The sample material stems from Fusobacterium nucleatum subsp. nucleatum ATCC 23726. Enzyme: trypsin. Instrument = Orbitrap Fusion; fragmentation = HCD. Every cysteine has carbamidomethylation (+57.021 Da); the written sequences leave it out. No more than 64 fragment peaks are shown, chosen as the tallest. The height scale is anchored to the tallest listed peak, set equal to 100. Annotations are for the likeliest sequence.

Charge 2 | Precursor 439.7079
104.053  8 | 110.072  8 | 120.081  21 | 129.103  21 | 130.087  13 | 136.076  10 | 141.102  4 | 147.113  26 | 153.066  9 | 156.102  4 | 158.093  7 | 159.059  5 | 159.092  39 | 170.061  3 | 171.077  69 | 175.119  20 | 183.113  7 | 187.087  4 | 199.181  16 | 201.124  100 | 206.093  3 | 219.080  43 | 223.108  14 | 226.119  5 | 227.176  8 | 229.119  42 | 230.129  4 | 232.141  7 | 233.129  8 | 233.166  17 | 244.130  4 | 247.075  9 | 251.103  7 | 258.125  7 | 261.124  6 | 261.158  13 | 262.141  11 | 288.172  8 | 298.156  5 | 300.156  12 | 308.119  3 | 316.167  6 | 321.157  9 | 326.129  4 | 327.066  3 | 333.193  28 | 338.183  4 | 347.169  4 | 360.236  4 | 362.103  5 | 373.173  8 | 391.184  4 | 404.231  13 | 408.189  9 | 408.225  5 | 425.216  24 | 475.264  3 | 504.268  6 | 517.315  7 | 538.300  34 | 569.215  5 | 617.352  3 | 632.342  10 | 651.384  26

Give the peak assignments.
y1 +K at 147.11, y2 +W at 333.19, y3 +A at 404.23, y4 +L at 517.32, y5 +D at 632.34, b2 +DM at 247.08, b3 +D at 362.10, y1-H2O at 129.10, y1-NH3 at 130.09, y2-NH3 at 316.17, a2 at 219.08, DLA internal at 300.16, imm(M) at 104.05, imm(W) at 159.09

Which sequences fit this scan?
DMDLAWK
How sure: confident

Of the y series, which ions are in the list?
y1, y2, y3, y4 and y5.